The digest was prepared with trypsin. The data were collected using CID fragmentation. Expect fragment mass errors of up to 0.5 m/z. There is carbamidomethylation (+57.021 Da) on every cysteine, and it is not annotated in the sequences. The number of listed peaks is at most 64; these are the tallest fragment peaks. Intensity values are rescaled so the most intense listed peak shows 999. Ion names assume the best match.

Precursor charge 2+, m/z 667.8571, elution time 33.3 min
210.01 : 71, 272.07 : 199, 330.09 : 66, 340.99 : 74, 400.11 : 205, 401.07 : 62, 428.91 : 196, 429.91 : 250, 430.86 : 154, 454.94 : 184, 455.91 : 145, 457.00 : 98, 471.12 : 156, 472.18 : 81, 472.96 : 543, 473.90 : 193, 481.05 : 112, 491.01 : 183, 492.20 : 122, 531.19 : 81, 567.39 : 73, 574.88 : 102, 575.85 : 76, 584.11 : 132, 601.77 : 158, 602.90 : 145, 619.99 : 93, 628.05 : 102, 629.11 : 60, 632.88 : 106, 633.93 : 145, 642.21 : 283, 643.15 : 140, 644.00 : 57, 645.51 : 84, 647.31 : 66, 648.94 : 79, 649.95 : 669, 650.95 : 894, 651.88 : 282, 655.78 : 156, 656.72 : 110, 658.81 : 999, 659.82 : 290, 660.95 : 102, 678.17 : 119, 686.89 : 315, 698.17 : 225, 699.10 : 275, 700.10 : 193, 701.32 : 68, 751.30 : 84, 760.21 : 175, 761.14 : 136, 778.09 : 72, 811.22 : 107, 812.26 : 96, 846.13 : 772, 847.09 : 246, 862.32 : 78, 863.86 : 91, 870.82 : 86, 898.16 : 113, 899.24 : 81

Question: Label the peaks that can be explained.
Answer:
- y2 +PR, 272.07
- y3 +K, 400.11
- y4 +A, 471.12
- y5 +I, 584.11
- y6 +N, 698.17
- y7 +L, 811.22
- y9^2 +YS, 531.19
- y10^2 +S, 574.88
- b7, 751.30
- y5-NH3, 567.39
- b8-H2O, 846.13
- parent-H2O^2, 658.81
- y3 M+1, 401.07
- b8-H2O M+1, 847.09

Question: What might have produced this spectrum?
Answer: EGSYSLNIAKPR, 99%

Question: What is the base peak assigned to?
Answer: m/z 658.81 is assigned as parent-H2O^2, that is, the whole peptide after loss of water.

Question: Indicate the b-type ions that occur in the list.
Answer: b7.

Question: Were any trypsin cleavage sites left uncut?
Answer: Zero missed sites.